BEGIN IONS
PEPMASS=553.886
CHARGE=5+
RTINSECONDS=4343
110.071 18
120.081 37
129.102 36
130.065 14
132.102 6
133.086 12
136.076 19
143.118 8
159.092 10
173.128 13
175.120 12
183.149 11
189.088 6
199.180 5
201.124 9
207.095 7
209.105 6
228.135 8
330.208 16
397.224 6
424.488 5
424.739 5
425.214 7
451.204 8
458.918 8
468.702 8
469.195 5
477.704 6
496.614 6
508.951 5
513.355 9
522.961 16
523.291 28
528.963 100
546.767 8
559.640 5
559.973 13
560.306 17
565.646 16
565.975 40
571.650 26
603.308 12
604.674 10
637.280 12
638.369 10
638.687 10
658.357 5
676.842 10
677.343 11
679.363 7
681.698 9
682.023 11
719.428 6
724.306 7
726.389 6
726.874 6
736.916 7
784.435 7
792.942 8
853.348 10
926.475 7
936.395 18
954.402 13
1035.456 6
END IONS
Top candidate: NAHQWSETVQPIMEALRDATRRR
Confidence in the match: 99%
Alternatives: none
PTMs: none
Explained intensity: 40%
Bond coverage: 11 of 22
Protein match: COP9 signalosome complex subunit 8 (COPS8, Q99627)
Protein positions: 94-116
Taxon: Homo sapiens
Neutral mass: 2764.394 Da
Explained peaks: 110.071 [immonium H], 159.092 [immonium W], 175.120 [y1], 330.208 [y5^2], 451.204 [b4], 458.918 [y11^3], 468.702 [b8-H2O^2], 469.195 [b8-NH3^2], 477.704 [b8^2], 496.614 [y12^3], 528.963 [y13^3], 571.650 [y14^3], 604.674 [y15^3], 637.280 [b5], 679.363 [y11-NH3^2], 724.306 [b6], 784.435 [y13-NH3^2], 792.942 [y13^2], 853.348 [b7], 936.395 [b8-H2O], 954.402 [b8], 1035.456 [b9-H2O]

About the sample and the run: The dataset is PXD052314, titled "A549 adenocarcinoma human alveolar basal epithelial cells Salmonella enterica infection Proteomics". Species in the dataset: Escherichia coli and Homo sapiens. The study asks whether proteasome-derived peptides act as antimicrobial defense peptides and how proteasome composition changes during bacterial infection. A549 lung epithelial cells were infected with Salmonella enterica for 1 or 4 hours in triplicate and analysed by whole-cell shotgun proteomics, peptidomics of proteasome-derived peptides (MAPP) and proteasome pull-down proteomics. Experimental condition: strain: A549; material: cells. Digestion: none; peptides measured without protease treatment. Mass spectrometer: Orbitrap Exploris 480. Fragmentation method: HCD.